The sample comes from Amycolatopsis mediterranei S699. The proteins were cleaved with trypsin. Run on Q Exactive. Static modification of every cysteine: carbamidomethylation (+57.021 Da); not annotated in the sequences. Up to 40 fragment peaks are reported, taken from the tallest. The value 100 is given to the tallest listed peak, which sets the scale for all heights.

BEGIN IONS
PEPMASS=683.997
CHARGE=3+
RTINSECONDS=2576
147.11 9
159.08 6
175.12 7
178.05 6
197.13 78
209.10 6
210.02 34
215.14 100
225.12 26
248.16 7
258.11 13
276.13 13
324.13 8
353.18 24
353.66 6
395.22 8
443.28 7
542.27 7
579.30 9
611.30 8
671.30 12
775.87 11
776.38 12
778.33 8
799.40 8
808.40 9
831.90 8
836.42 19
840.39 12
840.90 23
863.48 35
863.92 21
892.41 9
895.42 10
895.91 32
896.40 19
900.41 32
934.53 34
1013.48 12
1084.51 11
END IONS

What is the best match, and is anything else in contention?
EIQETIDHAITQEM(ox)FTK
Confidence: 99%

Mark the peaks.
y1+ = 147.11 | internal-HA = 209.10 | a2+ = 215.14 | b2-H2O+ = 225.12 | y2+ = 248.16 | internal-QE = 258.11 | internal-DHA = 324.13 | b3-H2O+ = 353.18 | y3+ = 395.22 | y4+ = 542.27 | y10++ = 611.30 | y5+ = 671.30 | y13++ = 775.87 | y13++ isotope = 776.38 | y14-CH4SO++ = 808.40 | y14++ = 840.39 | y14++ isotope = 840.90 | y15-H2O++ = 895.42 | y15-NH3++ = 895.91 | y7+ = 900.41 | y8+ = 1013.48 | y9+ = 1084.51

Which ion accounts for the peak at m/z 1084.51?
The identity of the m/z 1084.51 peak is y9+: the last 9 residues (AITQEMFTK), charge 1+.

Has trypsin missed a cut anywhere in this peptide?
No site was missed.

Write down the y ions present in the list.
y1, y2, y3, y4, y5, y7, y8, y9, y10, y13 and y14.